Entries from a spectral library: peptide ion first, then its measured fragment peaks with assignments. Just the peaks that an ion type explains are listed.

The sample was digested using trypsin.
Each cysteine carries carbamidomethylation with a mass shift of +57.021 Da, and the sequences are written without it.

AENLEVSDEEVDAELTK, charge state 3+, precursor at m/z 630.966
130.087/108 "y1-NH3"
147.113/220 "y1"
173.092/200 "a2"
185.055/34 "internal-SD-H2O"
187.072/62 "internal-DA"
200.140/126 "internal-NL-CO"
201.088/312 "b2"
203.068/42 "internal-SD"
215.139/101 "internal-LT"
217.082/96 "internal-DE-CO"
228.135/107 "internal-NL"
243.134/94 "internal-LE"
245.078/34 "internal-DE"
248.161/387 "y2"
315.131/418 "b3"
316.115/119 "internal-DAE"
332.110/104 "internal-SDE"
357.178/135 "internal-ENL"
361.244/261 "y3"
428.212/90 "b4"
429.198/135 "internal-DAEL"
490.288/134 "y4"
561.326/287 "y5"
639.306/88 "b6-NH3"
656.321/56 "b6"
676.355/999 "y6"
775.421/223 "y7"
904.473/114 "y8"
Reliability: 0.99